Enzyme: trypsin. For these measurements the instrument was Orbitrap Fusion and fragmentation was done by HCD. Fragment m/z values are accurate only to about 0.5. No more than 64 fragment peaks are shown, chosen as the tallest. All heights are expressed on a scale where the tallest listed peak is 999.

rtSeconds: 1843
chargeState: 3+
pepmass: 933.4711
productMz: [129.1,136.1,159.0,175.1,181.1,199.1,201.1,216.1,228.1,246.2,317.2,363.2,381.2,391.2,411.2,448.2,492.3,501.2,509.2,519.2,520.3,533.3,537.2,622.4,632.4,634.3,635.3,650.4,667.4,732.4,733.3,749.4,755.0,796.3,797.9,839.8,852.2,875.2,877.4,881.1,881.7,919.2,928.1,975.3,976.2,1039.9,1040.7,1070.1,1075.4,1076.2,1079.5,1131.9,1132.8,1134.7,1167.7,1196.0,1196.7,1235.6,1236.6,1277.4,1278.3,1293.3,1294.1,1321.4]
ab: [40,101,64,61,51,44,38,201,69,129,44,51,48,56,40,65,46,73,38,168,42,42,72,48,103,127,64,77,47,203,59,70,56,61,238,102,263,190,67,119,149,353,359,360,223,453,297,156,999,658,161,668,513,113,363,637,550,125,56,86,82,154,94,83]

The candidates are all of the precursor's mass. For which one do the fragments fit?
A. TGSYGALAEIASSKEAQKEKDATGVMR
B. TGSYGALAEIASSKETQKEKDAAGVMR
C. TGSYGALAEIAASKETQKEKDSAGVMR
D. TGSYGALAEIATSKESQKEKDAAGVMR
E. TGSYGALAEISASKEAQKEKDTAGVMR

Option: E; peptide: TGSYGALAEISASKEAQKEKDTAGVMR.

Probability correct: 99%
Fragment ions: y20²⁺ at 1075.4; y21²⁺ at 1131.9; y23²⁺ at 1196.0; y19²⁺ at 1039.9; y18²⁺ at 975.3; y24³⁺ at 852.2; y16²⁺ at 875.2; b6-H2O at 519.2; b3 at 246.2; y6 at 634.3; y25³⁺ at 881.1; y10 at 1134.7; y15²⁺ at 839.8; Y immonium at 136.1; y24²⁺ at 1277.4; b7 at 650.4; b6 at 537.2; y7 at 749.4; b3-H2O at 228.1; y8 at 877.4; b5-H2O at 448.2; b2 at 159.0; y6 M+1 at 635.3; y1 at 175.1; y14²⁺ at 796.3; y21³⁺ at 755.0; b4-H2O at 391.2; a7 at 622.4; a4 at 381.2; y12²⁺ at 667.4; y5 at 533.3; b6-H2O M+1 at 520.3; a6 at 509.2